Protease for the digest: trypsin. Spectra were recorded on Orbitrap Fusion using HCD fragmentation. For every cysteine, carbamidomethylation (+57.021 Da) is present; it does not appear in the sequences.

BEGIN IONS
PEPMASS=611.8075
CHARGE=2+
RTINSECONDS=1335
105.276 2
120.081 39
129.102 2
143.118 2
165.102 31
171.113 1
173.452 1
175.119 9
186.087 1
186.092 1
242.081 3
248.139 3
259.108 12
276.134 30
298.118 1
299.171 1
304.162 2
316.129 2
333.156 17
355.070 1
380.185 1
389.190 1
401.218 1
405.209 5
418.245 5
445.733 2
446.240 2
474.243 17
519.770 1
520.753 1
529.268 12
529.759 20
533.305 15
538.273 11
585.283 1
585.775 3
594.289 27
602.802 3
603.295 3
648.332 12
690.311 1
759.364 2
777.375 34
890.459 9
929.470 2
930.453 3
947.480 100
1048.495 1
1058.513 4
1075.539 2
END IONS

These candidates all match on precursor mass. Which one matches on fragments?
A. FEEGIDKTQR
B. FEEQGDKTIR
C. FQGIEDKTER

The answer is FQGIEDKTER, option C.

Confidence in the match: 99%
Peaks accounted for: {"y8": 947.480, "immonium F": 120.081, "y6": 777.375, "b2": 276.134, "y9-NH3 2+": 529.759, "b3": 333.156, "y8 2+": 474.243, "y4": 533.305, "y5": 648.332, "b2-NH3": 259.108, "y9-H2O 2+": 529.268, "y9 2+": 538.273, "y1": 175.119, "y7": 890.459, "y3": 405.209, "a4": 418.245, "y9-NH3": 1058.513, "y8-NH3": 930.453, "prec-NH3 2+": 603.295, "prec-H2O 2+": 602.802, "a2": 248.139, "y9": 1075.539, "y6-H2O": 759.364, "y8-H2O": 929.470, "b4": 446.240, "int(GI-CO)": 143.118, "y2": 304.162, "y7 2+": 445.733, "b3-NH3": 316.129, "int(QG)": 186.087, "y6-H2O 2+": 380.185, "int(GI)": 171.113, "b9": 1048.495, "int(QGI)": 299.171, "y6 2+": 389.190, "b6": 690.311}